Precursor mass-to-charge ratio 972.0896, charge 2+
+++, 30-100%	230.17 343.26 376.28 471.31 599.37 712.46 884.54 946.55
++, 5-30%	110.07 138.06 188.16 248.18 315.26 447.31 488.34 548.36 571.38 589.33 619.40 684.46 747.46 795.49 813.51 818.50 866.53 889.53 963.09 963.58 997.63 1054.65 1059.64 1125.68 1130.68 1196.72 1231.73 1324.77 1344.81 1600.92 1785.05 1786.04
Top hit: (tmt)-IQQLTALGAAQATAK(tmt), almost certain
PTMs: a TMT 6/10/11-plex tag on the N-terminus and a TMT 6/10/11-plex tag on K15
Precursor error: +1.5 ppm
Share of listed intensity explained: 89%
Bonds covered: 14 of 14
Taxon: Homo sapiens
Stretches of unproven order: none
Fragment assignments: 230.17: intact tag, 599.37: b3, 343.26: b1, 946.55: y8, 376.28: y1, 471.31: b2, 884.54: b6, 712.46: b4, 813.51: b5, 997.63: b7, 315.26: a1, 447.31: y2, 619.40: y4, 548.36: y3, 1231.73: y11, 818.50: y6, 1130.68: y10, 1059.64: y9, 1125.68: b9, 1054.65: b8, 963.58: precursor-NH3^2, 747.46: y5, 571.38: a3, 866.53: b6-H2O, 1196.72: b10, 684.46: a4, 889.53: y7, 1344.81: y12, 1600.92: y14, 963.09: precursor-H2O^2, 795.49: b5-H2O

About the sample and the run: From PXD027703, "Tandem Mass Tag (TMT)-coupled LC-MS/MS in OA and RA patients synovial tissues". The origin of the sample is Homo sapiens. Recorded for this sample: run type: fraction series; material: synovial tissue; mixed groups: rheumatoid arthritis pools and osteoarthritis pools; extract: high pH reversed-phase peptide fraction. The sample was digested using trypsin. The instrument was Q Exactive, and the fragmentation method was HCD.